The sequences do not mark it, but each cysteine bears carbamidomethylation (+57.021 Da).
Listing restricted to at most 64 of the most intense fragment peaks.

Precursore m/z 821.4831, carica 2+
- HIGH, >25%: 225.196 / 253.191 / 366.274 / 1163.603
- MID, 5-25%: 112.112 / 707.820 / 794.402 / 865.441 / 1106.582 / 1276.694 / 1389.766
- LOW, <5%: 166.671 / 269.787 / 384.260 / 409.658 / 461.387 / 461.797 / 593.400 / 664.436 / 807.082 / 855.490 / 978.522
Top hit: (+26)-ILIIGGAIANFTDVAK
Reliability: very likely, 85%
Not ruled out: none of these (long shot, 15%)
Modifications: an acetaldehyde adduct on the N-terminus
Theoretical neutral mass: 1640.9501 Da
Bond coverage: 8 of 15
Neutral mass: 1640.952 Da
Stretches of unproven order: I1-L2, N10-K16
Peak identities: 112.11 is a1 | 225.20 is a2 | 253.19 is b2 | 366.27 is b3 | 593.40 is b6 | 664.44 is b7 | 794.40 is y7 | 865.44 is y8 | 978.52 is y9 | 1106.58 is y11 | 1163.60 is y12 | 1276.69 is y13 | 1389.77 is y14

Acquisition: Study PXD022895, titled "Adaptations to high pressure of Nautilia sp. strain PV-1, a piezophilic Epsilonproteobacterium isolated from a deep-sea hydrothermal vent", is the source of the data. The specimen is from Nautilia sp. PV-1. The study examines how hydrostatic pressure affects protein expression in a piezophilic, thermophilic, chemolithoautotrophic deep-sea vent bacterium. Cells were grown in a high-pressure continuous culture at high pressure (20 MPa) and low pressure, and in low-pressure batch culture, and compared by label-free spectral-counting proteomics with two biological and two technical replicates. Cells lysed in Laemmli buffer with sonication and urea, SDS-PAGE gel bands trypsin-digested, peptides desalted on a precolumn and separated on a 75 µm nano column; label-free spectral counting on Q Exactive HF with nanoelectrospray. The sample: strain: PV-1; material: cells; genome: NZ_CP026530. The digesting enzyme was trypsin. Measured on Q Exactive HF.